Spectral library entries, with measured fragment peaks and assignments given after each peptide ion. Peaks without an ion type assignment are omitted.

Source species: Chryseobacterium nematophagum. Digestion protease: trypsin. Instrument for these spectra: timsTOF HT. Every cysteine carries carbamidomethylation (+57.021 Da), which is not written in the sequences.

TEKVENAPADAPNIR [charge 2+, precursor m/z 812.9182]
1624.830: 1000 <prec>, 1394.747: 58 <y13>, 1167.575: 40 <y11>, 1055.508: 19 <b10>, 1038.526: 34 <y10>, 924.491: 44 <y9>, 853.453: 133 <y8>, 772.382: 56 <b7>,
755.357: 15 <b7-NH3>, 744.392: 13 <a7>, 701.341: 18 <b6>, 587.304: 28 <b5>, 570.338: 72 <y5>, 499.301: 22 <y4>, 458.264: 38 <b4>, 398.167: 25 <internal-DAPN>,
359.195: 12 <b3>
P(correct): 0.99

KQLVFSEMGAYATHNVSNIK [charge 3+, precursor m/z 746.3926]
2237.146: 1000 <prec>, 2109.047: 67 <y19>, 2091.031: 99 <b19>, 2073.020: 13 <b19-H2O>, 1980.985: 128 <y18>, 1977.949: 31 <b18>, 1867.908: 96 <y17>, 1863.910: 15 <b17>,
1776.881: 22 <b16>, 1768.837: 151 <y16>, 1750.819: 19 <y16-H2O>, 1677.812: 16 <b15>, 1621.766: 77 <y15>, 1603.749: 12 <y15-H2O>, 1534.741: 16 <y14>, 1405.691: 62 <y13>,
1274.649: 72 <y12>, 1217.627: 25 <y11>, 1146.593: 89 <y10>, 1091.556: 71 <b10>, 1020.520: 37 <b9>, 983.528: 105 <y9>, 963.493: 13 <b8>, 912.490: 111 <y8>,
876.412: 10 <y16-NH3^2+>, 832.460: 28 <b7>, 811.442: 102 <y7>, 767.870: 12 <y14^2+>, 674.383: 79 <y6>, 616.382: 27 <b5>, 560.340: 22 <y5>, 469.313: 42 <b4>,
461.274: 25 <y4>, 370.245: 26 <b3>, 341.218: 16 <internal-QLV>
P(correct): 0.99

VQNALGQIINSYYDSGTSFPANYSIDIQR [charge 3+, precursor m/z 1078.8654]
2822.385: 42 <y25>, 2709.288: 55 <y24>, 2686.286: 36 <b25-H2O>, 2504.179: 80 <b23>, 2411.111: 101 <y21>, 2298.034: 55 <y20>, 2184.015: 51 <y19>, 2058.978: 56 <b19>,
1894.871: 64 <b18-NH3>, 1824.868: 76 <b17>, 1723.832: 37 <b16>, 1666.792: 49 <b15>, 1568.774: 42 <y14>, 1511.743: 38 <y13>, 1410.702: 104 <y12>, 1323.669: 241 <y11>,
1197.045: 45 <y21-H2O^2+>, 1176.604: 1000 <y10>, 1072.871: 112 <prec-H2O^3+>, 1008.515: 66 <y8>, 937.556: 176 <b9>, 894.478: 80 <y7>, 824.460: 156 <b8>, 731.403: 160 <y6>,
711.380: 88 <b7>, 644.374: 41 <y5>, 583.318: 39 <b6>, 531.286: 57 <y4>, 526.299: 60 <b5>
P(correct): 0.99

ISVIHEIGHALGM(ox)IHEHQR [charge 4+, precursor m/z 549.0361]
822.398: 220 <y14^2+>, 819.416: 254 <y6>, 757.895: 204 <y13^2+>, 725.887: 220 <y13-CH4SO^2+>, 706.336: 212 <y5>, 701.354: 214 <y12^2+>, 694.359: 1000 <y18^3+ isotope>, 694.020: 437 <y18^3+>,
672.840: 222 <y11^2+>, 631.990: 272 <y16^3+>, 594.296: 270 <y15^3+>, 569.279: 519 <y4>, 512.248: 198 <y8^2+>, 484.774: 257 <b9-H2O^2+>
P(correct): 0.99